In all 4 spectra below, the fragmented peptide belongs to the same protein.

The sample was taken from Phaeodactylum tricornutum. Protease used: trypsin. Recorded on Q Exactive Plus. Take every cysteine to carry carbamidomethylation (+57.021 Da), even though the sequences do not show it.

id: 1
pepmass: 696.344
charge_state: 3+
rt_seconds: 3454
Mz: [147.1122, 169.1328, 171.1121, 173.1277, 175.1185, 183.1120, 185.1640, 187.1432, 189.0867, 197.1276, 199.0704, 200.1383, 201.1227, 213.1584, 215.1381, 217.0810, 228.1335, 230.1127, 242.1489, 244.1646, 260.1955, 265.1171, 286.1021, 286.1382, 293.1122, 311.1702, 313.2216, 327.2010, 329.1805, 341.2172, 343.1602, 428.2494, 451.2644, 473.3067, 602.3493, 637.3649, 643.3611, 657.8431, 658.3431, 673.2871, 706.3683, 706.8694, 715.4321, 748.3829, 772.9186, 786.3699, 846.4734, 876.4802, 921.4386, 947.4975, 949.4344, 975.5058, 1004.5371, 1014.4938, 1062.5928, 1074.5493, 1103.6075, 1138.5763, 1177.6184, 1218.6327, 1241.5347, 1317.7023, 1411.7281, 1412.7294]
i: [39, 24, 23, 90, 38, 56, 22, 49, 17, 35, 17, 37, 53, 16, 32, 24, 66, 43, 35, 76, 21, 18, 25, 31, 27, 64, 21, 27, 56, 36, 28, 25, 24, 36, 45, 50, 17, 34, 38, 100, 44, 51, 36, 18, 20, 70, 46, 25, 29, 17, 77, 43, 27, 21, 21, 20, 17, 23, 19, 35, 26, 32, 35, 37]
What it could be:
1. TREGNDLYYEMIEGGVIK | 99%
Explained peaks: 673.2871 b6; 949.4344 b8; 786.3699 b7; 846.4734 y8; 602.3493 y6; 975.5058 y9; 147.1122 y1; 473.3067 y5; 715.4321 y7; 921.4386 a8; 343.1602 internal NDL; 327.2010 internal GGVI; 1241.5347 b10; 1138.5763 y10; 260.1955 y2
Probably co-isolated: VTQVIGAVVDVQFDEKLPK, 3+, precursor 695.73. Ions: 201.1227 b2; 244.1646 y2; 329.1805 b3; 428.2494 b4; 876.4802 y7; 1004.5371 y8; 1103.6075 y9; 1218.6327 y10; 1317.7023 y11

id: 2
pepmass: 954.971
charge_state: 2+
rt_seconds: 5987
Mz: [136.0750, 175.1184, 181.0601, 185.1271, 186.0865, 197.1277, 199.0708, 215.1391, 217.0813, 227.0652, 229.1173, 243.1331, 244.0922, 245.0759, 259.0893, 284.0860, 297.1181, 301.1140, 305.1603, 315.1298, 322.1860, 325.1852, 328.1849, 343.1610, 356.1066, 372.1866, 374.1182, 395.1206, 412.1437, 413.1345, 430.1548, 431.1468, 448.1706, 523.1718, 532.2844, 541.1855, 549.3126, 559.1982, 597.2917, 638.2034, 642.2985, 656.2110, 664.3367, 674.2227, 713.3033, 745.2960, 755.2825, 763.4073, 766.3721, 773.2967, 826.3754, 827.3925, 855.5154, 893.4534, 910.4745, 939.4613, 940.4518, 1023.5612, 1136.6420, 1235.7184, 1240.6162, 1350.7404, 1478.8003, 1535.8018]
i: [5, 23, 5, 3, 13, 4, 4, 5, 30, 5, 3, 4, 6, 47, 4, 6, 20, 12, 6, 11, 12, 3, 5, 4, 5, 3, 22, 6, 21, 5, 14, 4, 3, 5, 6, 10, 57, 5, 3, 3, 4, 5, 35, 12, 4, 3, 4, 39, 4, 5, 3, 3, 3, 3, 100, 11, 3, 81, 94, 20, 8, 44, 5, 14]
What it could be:
1. DEEGQDVLLFVDNIFR | 99%
Explained peaks: 910.4745 y7; 1136.6420 y9; 1023.5612 y8; 549.3126 y4; 245.0759 b2; 1350.7404 y11; 763.4073 y6; 664.3367 y5; 217.0813 a2; 175.1184 y1; 374.1182 b3; 297.1181 internal EGQ-H2O; 1235.7184 y10; 1535.8018 y13; 430.1548 internal EGQD; 186.0865 internal GQ; 674.2227 b6; 322.1860 y2; 301.1140 internal GQD; 315.1298 internal EGQ; 541.1855 b5-H2O; 305.1603 y2-NH3; 244.0922 internal QD; 532.2844 y4-NH3; 656.2110 b6-H2O; 328.1849 internal DVL; 1478.8003 y12; 559.1982 b5; 227.0652 b2-H2O; 413.1345 b4-H2O; 773.2967 b7; 356.1066 b3-H2O; 755.2825 b7-H2O; 343.1610 internal QDV; 259.0893 internal EE; 893.4534 y7-NH3; 745.2960 a7

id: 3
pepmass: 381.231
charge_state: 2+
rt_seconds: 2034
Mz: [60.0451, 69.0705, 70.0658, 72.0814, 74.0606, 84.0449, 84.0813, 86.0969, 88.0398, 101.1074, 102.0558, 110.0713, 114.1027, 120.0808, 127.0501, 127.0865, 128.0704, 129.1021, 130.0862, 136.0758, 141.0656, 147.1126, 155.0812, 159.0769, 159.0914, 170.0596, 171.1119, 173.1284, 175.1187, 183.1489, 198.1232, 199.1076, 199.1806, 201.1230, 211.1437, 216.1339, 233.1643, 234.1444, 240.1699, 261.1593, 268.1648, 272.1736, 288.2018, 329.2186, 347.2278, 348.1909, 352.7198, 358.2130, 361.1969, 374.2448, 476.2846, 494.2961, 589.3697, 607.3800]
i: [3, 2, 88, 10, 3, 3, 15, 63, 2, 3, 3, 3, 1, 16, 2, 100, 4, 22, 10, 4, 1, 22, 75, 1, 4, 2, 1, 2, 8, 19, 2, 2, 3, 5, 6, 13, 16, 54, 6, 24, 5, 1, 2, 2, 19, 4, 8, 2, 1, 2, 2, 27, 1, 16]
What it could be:
1. GPIFLSK | 99%
Explained peaks: 127.0865 a2; 70.0658 imm. P; 155.0812 b2; 86.0969 imm. L/I; 234.1444 y2; 494.2961 y4; 261.1593 internal IF; 129.1021 y1-H2O; 147.1126 y1; 347.2278 y3; 183.1489 internal PI-CO; 233.1643 internal IF-CO; 120.0808 imm. F; 607.3800 y5; 84.0813 imm. K-NH3; 216.1339 y2-H2O; 130.0862 y1-NH3; 352.7198 y6 2+; 240.1699 a3; 211.1437 internal PI; 201.1230 internal LS; 268.1648 b3; 348.1909 internal FLS; 60.0451 imm. S; 101.1074 imm. K; 374.2448 internal IFL; 358.2130 internal PIF; 329.2186 y3-H2O; 476.2846 y4-H2O; 173.1284 internal LS-CO; 589.3697 y5-H2O

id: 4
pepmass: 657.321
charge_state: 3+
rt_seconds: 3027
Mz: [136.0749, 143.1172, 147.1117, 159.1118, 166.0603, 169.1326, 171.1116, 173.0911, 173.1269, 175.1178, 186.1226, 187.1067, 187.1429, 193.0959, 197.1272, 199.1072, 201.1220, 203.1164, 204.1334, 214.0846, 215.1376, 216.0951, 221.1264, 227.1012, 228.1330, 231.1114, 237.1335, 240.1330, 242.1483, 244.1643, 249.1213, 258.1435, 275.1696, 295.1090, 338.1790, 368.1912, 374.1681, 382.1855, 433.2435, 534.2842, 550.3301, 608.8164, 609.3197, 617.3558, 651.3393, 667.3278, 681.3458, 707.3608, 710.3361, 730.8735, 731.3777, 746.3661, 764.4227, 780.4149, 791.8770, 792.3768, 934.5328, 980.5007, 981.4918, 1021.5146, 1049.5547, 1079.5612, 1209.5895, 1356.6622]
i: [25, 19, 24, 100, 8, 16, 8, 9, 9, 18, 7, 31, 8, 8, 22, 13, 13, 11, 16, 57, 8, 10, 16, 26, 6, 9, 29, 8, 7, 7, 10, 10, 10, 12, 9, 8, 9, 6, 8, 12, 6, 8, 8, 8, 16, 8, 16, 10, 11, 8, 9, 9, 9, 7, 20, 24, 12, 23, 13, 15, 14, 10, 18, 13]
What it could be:
1. FM(ox)SQPFHVAEVFTGTAGK | 99%
Explained peaks: 187.1067 y2-NH3; 147.1117 y1; 980.5007 y10; 204.1334 y2; 681.3458 y7; 534.2842 y6; 295.1090 b2; 275.1696 y3; 258.1435 y3-NH3; 1079.5612 y11; 731.3777 y14 2+ 13C; 231.1114 b2-CH4SO; 433.2435 y5; 609.3197 y12 2+ 13C; 608.8164 y12 2+; 730.8735 y14 2+; 186.1226 y2-H2O; 780.4149 y8; 382.1855 internal PFH

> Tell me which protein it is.
ATP synthase subunit beta (atpB, B7FS46).

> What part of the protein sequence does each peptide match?
GPIFLSK (123-129), TREGNDLYYEMIEGGVIK (211-228), DEEGQDVLLFVDNIFR (271-286), FMSQPFHVAEVFTGTAGK (439-456).

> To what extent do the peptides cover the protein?
They cover 59 of 501 residues (12%).